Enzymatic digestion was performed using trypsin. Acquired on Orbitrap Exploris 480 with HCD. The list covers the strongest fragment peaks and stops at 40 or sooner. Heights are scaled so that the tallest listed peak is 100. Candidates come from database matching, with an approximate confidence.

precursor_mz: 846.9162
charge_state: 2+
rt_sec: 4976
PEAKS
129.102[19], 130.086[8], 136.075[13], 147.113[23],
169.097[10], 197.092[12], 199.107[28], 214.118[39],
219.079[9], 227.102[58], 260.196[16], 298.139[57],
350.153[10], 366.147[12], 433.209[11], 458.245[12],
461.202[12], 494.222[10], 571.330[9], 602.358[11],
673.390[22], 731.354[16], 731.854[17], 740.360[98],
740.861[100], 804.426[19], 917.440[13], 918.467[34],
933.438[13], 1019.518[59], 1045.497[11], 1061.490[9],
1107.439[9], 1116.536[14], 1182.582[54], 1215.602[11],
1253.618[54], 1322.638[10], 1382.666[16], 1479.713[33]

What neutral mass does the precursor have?
Applying (m/z − 1.00728) × 2 yields 1691.818 Da.

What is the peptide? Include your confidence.
VNPEAYTNMANDILK
Estimated confidence: 0.99

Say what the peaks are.
147.113 y1 +K, 260.196 y2 +L, 673.390 y6, 804.426 y7 +M, 918.467 y8 +N, 1019.518 y9 +T, 1182.582 y10 +Y, 1253.618 y11 +A, 1382.666 y12 +E, 1479.713 y13 +P, 740.360 y13^2+, 214.118 b2 +VN, 129.102 y1-18, 130.086 y1-17, 731.354 y13-18^2+, 731.854 y13-17^2+, 197.092 b2-17, 494.222 b5-17, 199.107 PE-28 internal, 227.102 PE internal, 298.139 PEA internal, 461.202 PEAY internal, 136.075 Y immonium, 740.861 y13^2+ isotope

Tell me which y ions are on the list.
y1, y2, y6, y7, y8, y9, y10, y11, y12 and y13.

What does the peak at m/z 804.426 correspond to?
Assignment for m/z 804.426: y7, i.e. the last 7 residues (MANDILK), charge 1+.

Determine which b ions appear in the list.
b2.